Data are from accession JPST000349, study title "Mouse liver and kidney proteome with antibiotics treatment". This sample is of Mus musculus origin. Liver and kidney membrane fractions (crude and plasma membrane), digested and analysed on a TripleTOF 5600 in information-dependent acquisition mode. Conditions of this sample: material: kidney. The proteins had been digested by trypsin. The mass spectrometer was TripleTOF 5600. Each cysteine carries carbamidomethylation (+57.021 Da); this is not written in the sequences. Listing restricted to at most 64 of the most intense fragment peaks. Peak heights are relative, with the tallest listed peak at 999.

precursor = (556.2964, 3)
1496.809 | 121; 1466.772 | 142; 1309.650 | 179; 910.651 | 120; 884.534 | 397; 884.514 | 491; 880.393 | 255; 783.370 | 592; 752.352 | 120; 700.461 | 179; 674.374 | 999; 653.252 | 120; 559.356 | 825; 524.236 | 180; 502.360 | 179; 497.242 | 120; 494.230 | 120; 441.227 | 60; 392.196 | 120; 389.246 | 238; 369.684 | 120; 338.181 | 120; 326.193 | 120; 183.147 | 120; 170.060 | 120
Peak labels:
- y6, 674.374
- y5, 559.356
- b6, 783.370
- y8, 884.514
- b7, 880.393
- y3, 389.246
- int. HSL, 338.181
- b8^2, 497.242
Sequences that fit:
* WMHSLQPLDGLITR (prob. 90%)
Monoisotopic mass: 1665.8661 Da | Precursor mass error: +0.8 ppm | Explained intensity: 59% | Bonds covered: 5 of 13 | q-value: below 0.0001 | Source protein: Sodium-dependent phosphate transport protein 2A (Slc34a1, Q60825) | Location: 580-593 | Species: Mus musculus | Measured neutral mass: 1665.867 Da